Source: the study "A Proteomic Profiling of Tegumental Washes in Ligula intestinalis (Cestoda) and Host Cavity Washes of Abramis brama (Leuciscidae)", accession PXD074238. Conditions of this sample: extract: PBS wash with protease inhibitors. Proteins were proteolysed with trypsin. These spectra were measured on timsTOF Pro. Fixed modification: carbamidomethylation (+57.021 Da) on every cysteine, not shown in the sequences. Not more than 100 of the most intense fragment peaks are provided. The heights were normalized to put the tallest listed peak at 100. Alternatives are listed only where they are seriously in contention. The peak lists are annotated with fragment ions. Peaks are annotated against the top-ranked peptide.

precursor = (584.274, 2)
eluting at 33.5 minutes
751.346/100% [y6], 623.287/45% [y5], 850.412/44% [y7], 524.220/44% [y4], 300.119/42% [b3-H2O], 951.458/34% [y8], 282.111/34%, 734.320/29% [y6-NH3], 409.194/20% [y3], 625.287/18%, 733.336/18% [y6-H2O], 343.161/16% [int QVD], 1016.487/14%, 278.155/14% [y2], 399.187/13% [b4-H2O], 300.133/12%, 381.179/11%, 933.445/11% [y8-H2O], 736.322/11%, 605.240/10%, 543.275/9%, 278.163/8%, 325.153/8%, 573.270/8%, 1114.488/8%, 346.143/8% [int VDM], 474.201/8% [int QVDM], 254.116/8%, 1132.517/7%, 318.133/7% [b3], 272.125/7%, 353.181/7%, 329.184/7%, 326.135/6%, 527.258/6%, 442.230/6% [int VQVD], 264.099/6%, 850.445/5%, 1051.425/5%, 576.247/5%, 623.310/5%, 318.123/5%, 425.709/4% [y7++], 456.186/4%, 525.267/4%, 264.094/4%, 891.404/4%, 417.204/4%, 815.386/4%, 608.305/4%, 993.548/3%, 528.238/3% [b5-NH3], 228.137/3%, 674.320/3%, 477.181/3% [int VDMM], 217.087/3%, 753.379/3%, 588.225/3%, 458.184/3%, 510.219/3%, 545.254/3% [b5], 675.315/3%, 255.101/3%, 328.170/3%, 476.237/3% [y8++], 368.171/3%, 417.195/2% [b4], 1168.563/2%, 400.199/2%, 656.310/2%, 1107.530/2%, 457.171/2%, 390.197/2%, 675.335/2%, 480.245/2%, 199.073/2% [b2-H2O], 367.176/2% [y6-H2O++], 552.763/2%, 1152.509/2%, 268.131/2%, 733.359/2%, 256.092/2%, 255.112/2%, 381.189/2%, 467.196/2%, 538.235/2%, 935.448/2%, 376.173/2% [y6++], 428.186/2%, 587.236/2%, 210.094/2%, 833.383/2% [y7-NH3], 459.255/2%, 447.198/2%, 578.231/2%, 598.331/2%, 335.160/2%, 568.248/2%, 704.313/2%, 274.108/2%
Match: DTTVQVDMMK (prob. 99%)
Elemental formula: C47H82N12O18S2; Calculated monoisotopic mass: 1166.5311 Da; Intensity explained: 58%; Backbone bonds with an ion: 7 of 9; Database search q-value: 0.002; Measured neutral mass: 1166.533 Da; Specificity: one end was not made by the enzyme; Residues the ladder does not order: D1-T2, M9-K10